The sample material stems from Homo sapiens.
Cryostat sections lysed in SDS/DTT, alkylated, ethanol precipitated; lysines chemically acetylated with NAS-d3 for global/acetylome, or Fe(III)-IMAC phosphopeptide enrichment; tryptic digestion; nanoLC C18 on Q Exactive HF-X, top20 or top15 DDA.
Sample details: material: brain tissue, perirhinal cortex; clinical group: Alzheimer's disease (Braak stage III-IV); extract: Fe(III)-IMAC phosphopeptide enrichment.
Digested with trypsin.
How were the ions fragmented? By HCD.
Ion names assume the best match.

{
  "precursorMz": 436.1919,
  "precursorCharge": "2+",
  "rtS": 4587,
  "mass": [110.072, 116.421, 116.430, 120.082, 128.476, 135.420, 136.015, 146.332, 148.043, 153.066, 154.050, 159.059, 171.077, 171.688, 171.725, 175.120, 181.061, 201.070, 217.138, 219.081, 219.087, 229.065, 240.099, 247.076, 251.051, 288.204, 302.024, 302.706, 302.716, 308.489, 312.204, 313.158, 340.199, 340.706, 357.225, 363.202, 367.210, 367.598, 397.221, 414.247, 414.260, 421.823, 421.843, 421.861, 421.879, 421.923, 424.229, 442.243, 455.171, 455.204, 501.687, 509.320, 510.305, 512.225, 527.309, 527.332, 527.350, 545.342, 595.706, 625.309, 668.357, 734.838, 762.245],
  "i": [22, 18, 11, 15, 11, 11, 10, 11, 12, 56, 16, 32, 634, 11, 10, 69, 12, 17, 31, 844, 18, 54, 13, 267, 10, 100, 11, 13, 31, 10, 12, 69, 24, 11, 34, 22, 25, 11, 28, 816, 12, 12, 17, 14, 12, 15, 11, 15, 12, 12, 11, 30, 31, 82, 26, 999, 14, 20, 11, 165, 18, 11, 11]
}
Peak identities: 175.120 = y1, 219.081 = a2, 229.065 = b2-18, 247.076 = b2, 288.204 = y2, 313.158 = y5(2+), 357.225 = y3-98, 414.247 = y4-98, 455.204 = y3, 512.225 = y4, 527.332 = y5-98, 625.309 = y5
Possible identities: {"DMLGS(+79.97)LR": "98%"}
PTMs: phosphorylation on S5; Elemental formula: C32H59N10O14PS; Theoretical neutral mass: 870.3671 Da; Mass error: +2.5 ppm; Share of listed intensity explained: 70%; Bonds covered: 5 of 6; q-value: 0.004; From protein: Cdc42 effector protein 4 (CDC42EP4, Q9H3Q1); Location: 101-107; Taxon: Homo sapiens; Order taken from the database: D1-M2